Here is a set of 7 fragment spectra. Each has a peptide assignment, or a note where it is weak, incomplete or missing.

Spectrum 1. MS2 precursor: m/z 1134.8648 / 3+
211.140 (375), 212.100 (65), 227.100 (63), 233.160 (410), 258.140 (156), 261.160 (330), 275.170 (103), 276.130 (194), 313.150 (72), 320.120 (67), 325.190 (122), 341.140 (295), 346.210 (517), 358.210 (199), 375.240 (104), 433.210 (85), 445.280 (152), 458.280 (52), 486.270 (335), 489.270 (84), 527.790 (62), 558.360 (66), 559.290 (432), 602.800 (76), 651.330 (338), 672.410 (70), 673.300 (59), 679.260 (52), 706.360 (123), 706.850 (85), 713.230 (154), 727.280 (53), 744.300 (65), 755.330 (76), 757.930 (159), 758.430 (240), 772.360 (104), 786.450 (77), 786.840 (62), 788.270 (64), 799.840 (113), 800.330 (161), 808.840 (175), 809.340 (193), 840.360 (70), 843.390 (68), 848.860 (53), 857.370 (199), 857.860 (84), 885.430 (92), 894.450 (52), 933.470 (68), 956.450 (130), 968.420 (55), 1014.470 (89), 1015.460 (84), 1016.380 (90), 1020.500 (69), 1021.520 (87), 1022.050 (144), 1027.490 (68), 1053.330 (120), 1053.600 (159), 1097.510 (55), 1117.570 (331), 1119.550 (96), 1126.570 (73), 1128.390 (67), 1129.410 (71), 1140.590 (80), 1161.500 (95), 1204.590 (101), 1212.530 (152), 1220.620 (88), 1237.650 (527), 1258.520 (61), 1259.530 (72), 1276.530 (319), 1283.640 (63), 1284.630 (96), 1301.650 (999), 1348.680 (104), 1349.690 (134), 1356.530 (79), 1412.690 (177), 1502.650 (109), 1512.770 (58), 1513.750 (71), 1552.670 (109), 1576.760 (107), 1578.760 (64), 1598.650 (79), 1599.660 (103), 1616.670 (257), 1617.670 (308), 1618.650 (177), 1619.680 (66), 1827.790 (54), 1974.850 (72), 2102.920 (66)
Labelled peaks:
* 275.170 = y2
* 346.210 = y3
* 445.280 = y4
* 558.360 = y5
* 672.410 = y6
* 786.450 = y7
* 933.470 = y8
* 1020.500 = y9
* 1117.570 = y10
* 559.290 = y10++
* 1204.590 = y11
* 602.800 = y11++
* 1301.650 = y12
* 651.330 = y12++
* 1576.760 = y14
* 261.160 = b2
* 489.270 = b4
* 1161.500 = b9
* 1276.530 = b10
* 1502.650 = b12
* 1616.670 = b13
* 808.840 = b13++
* 857.370 = b14++
* 258.140 = y2-NH3
* 1237.650 = y12-CH4SO
* 1283.640 = y12-H2O
* 1284.630 = y12-NH3
* 1412.690 = y13-NH3
* 706.360 = y13-H2O++
* 706.850 = y13-NH3++
* 1258.520 = b10-H2O
* 1598.650 = b13-H2O
* 1599.660 = b13-NH3
* 799.840 = b13-H2O++
* 800.330 = b13-NH3++
* 848.860 = b14-NH3++
* 313.150 = internal QPS
* 325.190 = internal NPL
* 358.210 = internal PLF
* 486.270 = internal PLFQ
* 673.300 = internal PSM[+15.9949]NNL
* 809.340 = b13++ M+1
* 1259.530 = b10-H2O M+1
* 1617.670 = b13 M+1
Candidate: FILDGW[+31.9898]HEMDPENPLFQPSPSM[+15.9949]NNLVAQK
Confidence: 70%
Other candidates: FILDGWHEM[+31.9898]DPENPLFQPSPSM[+15.9949]NNLVAQK, probability 10%
These differ only in where the modification sits.

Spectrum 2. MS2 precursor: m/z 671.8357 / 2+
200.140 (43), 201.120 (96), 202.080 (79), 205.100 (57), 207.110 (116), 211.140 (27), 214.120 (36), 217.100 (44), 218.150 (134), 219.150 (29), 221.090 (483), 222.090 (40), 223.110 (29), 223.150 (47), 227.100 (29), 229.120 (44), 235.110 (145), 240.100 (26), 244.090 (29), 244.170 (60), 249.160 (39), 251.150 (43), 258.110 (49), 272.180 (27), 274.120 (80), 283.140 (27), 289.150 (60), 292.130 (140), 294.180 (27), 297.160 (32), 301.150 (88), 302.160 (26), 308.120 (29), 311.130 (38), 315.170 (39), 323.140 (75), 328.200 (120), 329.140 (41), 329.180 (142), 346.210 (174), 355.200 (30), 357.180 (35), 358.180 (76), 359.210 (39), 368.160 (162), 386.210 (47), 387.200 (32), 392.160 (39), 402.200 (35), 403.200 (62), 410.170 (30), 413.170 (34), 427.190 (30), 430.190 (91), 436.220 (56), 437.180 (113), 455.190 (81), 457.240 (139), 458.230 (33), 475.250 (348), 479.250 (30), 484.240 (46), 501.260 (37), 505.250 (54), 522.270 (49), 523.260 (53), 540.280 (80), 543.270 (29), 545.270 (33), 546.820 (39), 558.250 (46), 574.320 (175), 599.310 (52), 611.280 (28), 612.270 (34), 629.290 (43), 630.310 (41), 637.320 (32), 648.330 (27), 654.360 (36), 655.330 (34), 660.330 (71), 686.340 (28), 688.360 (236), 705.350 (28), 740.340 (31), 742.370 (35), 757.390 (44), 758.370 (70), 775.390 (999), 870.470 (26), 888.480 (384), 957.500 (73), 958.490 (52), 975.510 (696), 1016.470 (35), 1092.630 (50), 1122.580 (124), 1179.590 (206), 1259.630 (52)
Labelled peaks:
* 218.150 = y2
* 346.210 = y3
* 475.250 = y4
* 574.320 = y5
* 688.360 = y6
* 775.390 = y7
* 888.480 = y8
* 975.510 = y9
* 1122.580 = y10
* 1179.590 = y11
* 221.090 = b2
* 368.160 = b3
* 455.190 = b4
* 200.140 = y2-H2O
* 201.120 = y2-NH3
* 328.200 = y3-H2O
* 329.180 = y3-NH3
* 457.240 = y4-H2O
* 458.230 = y4-NH3
* 757.390 = y7-H2O
* 758.370 = y7-NH3
* 870.470 = y8-H2O
* 957.500 = y9-H2O
* 958.490 = y9-NH3
* 479.250 = y9-H2O++
* 437.180 = b4-H2O
* 202.080 = internal SN
* 214.120 = internal NV
* 229.120 = internal VE
* 240.100 = internal EQ-H2O
* 258.110 = internal EQ
* 274.120 = internal GFS-H2O
* 283.140 = internal SNV-H2O
* 292.130 = internal GFS
* 301.150 = internal SNV
* 402.200 = internal SLSN
* 430.190 = internal SNVE
Candidate: YGFSLSNVEQAK
Confidence: 99%
Other candidates: none close
Mods: none; Cleavages seen: 10 of 11

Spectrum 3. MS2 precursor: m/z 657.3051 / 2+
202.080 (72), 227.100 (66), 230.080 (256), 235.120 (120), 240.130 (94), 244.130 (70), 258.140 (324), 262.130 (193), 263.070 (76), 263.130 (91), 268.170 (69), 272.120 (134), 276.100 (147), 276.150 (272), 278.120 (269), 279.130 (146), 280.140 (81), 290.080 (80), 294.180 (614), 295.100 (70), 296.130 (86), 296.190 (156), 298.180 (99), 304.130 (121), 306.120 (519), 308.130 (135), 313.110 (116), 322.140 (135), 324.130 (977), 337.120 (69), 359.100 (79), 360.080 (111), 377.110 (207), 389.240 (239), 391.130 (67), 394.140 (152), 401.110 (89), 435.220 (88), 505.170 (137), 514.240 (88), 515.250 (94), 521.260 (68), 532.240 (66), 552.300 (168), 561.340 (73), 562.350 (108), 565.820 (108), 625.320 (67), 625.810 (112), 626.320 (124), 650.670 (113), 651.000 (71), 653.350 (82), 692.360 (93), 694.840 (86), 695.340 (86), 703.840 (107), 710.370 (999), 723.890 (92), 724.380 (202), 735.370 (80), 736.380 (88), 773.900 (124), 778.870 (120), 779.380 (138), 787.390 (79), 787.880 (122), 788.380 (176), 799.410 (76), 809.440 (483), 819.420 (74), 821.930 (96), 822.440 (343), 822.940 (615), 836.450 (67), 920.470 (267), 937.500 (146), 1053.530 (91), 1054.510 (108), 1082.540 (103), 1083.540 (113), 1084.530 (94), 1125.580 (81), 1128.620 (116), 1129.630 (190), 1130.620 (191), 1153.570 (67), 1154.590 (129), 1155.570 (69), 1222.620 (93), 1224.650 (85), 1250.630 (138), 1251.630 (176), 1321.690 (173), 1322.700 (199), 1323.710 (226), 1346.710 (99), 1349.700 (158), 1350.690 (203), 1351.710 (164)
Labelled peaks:
* 276.150 = y2
* 389.240 = y3
* 552.300 = y4
* 653.350 = y5
* 710.370 = y6
* 809.440 = y7
* 937.500 = y8
* 1084.530 = y9
* 230.080 = b2
* 377.110 = b3
* 505.170 = b4
* 258.140 = y2-H2O
* 692.360 = y6-H2O
* 920.470 = y8-NH3
* 359.100 = b3-H2O
* 360.080 = b3-NH3
* 202.080 = a2
* 304.130 = internal GTY-H2O
* 322.140 = internal GTY
* 391.130 = internal DM[+15.9949]Q
* 435.220 = internal GTYI
Candidate: NDM[+15.9949]QVGTYIEK
Confidence: 99%
Other candidates: none close
Mods: oxidation on M3; Cleavages seen: 8 of 10

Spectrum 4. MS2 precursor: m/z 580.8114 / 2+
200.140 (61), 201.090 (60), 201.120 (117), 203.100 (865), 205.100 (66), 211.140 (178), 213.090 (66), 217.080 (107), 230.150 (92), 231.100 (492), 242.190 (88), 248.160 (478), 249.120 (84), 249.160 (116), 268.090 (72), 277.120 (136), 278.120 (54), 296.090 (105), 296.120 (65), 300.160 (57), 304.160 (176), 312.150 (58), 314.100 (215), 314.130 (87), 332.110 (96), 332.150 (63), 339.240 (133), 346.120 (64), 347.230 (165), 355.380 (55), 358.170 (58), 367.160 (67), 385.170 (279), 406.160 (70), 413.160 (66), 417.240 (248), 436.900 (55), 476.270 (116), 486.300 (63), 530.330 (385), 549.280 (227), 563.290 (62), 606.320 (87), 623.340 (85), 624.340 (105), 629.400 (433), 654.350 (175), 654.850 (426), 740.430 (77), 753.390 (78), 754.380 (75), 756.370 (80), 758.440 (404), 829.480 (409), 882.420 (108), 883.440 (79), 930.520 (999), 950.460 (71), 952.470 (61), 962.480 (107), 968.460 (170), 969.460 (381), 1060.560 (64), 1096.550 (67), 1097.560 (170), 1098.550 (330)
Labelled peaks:
* 304.160 = y2
* 417.240 = y3
* 530.330 = y4
* 629.400 = y5
* 758.440 = y6
* 829.480 = y7
* 930.520 = y8
* 231.100 = b2
* 332.150 = b3
* 740.430 = y6-H2O
* 213.090 = b2-H2O
* 314.130 = b3-H2O
* 385.170 = b4-H2O
* 203.100 = a2
Candidate: TETAEVLLER
Confidence: 99%
Other candidates: none close
Mods: none; Cleavages seen: 7 of 9

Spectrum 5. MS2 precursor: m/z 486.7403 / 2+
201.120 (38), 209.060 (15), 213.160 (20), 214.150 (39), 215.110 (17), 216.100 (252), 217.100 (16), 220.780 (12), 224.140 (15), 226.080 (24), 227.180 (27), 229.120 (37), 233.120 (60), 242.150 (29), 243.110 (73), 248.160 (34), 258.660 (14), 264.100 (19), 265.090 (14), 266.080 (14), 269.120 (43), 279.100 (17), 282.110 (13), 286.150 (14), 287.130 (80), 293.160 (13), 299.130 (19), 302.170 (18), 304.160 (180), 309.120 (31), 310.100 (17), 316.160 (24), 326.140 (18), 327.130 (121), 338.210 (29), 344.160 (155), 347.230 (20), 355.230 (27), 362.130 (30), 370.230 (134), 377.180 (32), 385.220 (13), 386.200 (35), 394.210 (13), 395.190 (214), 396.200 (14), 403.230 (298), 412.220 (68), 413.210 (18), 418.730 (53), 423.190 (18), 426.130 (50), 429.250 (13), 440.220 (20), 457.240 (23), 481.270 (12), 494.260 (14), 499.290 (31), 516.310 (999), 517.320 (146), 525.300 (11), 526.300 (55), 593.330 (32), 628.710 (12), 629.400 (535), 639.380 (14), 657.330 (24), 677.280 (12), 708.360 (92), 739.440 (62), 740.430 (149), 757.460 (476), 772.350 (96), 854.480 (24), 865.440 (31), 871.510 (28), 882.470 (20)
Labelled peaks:
* 248.160 = y2
* 347.230 = y3
* 494.260 = y4
* 657.330 = y5
* 772.350 = y6
* 201.120 = b2
* 593.330 = y5-CH4SO
Candidate: SLDYM[+15.9949]VTK
Confidence: 60%
Other candidates: none close

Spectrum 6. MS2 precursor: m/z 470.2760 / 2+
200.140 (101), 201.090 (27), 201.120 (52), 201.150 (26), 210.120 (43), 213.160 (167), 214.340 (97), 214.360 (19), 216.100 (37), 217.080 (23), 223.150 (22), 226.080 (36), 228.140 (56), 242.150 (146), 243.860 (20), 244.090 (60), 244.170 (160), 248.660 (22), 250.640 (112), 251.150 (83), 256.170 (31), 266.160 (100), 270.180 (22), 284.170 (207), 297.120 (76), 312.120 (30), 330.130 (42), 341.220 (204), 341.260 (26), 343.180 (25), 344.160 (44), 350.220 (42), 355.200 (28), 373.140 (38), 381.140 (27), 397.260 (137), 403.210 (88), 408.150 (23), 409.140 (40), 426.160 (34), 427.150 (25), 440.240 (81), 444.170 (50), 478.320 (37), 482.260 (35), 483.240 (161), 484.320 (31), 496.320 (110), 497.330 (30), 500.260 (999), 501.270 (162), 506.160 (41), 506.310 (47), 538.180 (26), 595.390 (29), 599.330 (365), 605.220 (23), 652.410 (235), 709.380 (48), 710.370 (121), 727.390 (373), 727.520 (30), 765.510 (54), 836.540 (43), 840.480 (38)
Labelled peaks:
* 403.210 = y3
* 500.260 = y4
* 250.640 = y4++
* 599.330 = y5
* 727.390 = y6
* 840.480 = y7
* 213.160 = b2
* 341.220 = b3
* 483.240 = y4-NH3
* 710.370 = y6-NH3
* 242.150 = internal LQ
Candidate: VLQVPPMR
Confidence: 99%
Other candidates: none close
Mods: none; Cleavages seen: 5 of 7

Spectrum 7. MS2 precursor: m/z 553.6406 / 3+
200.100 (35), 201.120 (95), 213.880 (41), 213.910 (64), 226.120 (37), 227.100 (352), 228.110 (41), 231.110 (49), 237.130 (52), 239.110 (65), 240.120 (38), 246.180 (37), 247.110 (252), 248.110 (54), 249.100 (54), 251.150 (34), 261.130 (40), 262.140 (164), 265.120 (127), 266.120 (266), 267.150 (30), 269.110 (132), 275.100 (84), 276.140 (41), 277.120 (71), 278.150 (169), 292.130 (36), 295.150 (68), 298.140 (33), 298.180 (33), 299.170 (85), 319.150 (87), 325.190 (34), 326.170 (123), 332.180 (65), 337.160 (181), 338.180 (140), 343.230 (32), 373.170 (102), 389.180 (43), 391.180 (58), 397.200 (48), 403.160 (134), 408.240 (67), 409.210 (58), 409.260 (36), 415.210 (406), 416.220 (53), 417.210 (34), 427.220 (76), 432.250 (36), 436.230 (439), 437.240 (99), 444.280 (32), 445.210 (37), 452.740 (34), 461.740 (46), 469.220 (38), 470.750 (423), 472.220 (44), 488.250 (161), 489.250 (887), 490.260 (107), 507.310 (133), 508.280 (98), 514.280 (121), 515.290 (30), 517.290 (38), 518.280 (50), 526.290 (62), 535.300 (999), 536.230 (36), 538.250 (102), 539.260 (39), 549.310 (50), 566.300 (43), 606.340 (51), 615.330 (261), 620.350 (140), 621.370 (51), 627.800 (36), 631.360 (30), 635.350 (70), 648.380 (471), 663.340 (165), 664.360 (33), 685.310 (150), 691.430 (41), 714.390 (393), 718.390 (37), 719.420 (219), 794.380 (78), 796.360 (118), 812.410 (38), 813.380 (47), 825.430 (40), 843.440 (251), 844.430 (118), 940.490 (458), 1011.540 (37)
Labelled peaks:
* 278.150 = y2
* 415.210 = y3
* 514.280 = y4
* 615.330 = y5
* 714.390 = y6
* 843.440 = y7
* 940.490 = y8
* 470.750 = y8++
* 1011.540 = y9
* 266.120 = b2
* 337.160 = b3
* 436.230 = b4
* 535.300 = b5
* 648.380 = b6
* 719.420 = b7
* 261.130 = y2-NH3
* 397.200 = y3-H2O
* 825.430 = y7-H2O
* 461.740 = y8-H2O++
* 248.110 = b2-H2O
* 249.100 = b2-NH3
* 319.150 = b3-H2O
* 517.290 = b5-H2O
* 518.280 = b5-NH3
* 631.360 = b6-NH3
* 298.140 = internal APE
* 299.170 = internal QAV
* 326.170 = internal PEV
* 338.180 = internal TVH
* 427.220 = internal PEVT
* 469.220 = internal TVHM
* 526.290 = internal PEVTV
Candidate: HQAVVLAPEVTVHMK
Confidence: 99%
Other candidates: none close
Mods: none; Cleavages seen: 12 of 14

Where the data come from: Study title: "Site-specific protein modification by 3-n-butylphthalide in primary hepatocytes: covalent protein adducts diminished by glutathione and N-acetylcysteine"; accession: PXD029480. This sample is of Rattus norvegicus origin. The protease used was trypsin. Which instrument? Q Exactive HF-X.